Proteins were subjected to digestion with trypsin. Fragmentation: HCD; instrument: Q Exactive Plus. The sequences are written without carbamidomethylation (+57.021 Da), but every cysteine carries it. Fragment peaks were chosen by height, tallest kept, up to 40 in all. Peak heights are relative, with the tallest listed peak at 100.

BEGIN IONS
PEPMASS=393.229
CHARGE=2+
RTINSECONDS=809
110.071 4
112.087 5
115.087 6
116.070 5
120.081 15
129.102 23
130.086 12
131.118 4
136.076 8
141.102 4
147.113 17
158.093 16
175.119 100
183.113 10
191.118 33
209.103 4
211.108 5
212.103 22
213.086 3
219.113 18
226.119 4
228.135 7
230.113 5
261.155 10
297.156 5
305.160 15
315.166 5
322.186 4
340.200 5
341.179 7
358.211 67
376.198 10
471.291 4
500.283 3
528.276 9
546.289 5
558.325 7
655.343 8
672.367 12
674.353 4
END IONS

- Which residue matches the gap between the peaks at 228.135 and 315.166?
  gap=87.031; residue=serine (S); residue mass=87.032

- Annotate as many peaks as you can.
  * 129.102 = y1-H2O
* 130.086 = y1-NH3
* 147.113 = y1
* 211.108 = b2-NH3
* 228.135 = b2
* 261.155 = y2
* 297.156 = b3-H2O
* 315.166 = b3
* 340.200 = y3-H2O
* 341.179 = y3-NH3
* 358.211 = y3
* 471.291 = y4
* 558.325 = y5
* 655.343 = y6-NH3
* 672.367 = y6

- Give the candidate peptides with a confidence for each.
  LNSLPNK
Certainty: 99%
Next best: none close

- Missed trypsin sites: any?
  No.